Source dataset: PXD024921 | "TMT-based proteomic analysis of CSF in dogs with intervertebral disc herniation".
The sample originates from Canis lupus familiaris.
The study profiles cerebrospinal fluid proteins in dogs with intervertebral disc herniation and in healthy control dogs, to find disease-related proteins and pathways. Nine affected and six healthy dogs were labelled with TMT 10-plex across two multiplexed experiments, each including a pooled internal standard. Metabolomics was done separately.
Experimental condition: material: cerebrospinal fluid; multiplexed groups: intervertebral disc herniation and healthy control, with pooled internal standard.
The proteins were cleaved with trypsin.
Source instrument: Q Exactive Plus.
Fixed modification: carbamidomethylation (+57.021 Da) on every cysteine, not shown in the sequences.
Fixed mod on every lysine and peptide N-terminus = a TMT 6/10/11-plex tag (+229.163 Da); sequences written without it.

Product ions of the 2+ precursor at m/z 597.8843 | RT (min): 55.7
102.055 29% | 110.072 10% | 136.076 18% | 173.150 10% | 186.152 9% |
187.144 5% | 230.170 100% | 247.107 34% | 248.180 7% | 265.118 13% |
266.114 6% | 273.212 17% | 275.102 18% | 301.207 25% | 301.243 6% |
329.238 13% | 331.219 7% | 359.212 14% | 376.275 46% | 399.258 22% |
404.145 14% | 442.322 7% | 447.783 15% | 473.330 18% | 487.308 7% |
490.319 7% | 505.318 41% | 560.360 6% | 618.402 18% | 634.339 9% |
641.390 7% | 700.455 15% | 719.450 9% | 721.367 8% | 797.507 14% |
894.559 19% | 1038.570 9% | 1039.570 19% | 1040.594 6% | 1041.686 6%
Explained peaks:
mz,ion
376.275,y1
490.319,y2
700.455,y4
797.507,y5
399.258,y5^2
894.559,y6
447.783,y6^2
301.207,b1
273.212,a1
230.170,whole tag
Putative peptide: APPPINK
Posterior probability: 98%
PTMs: only the fixed ones
Theoretical neutral mass: 1193.7538 Da
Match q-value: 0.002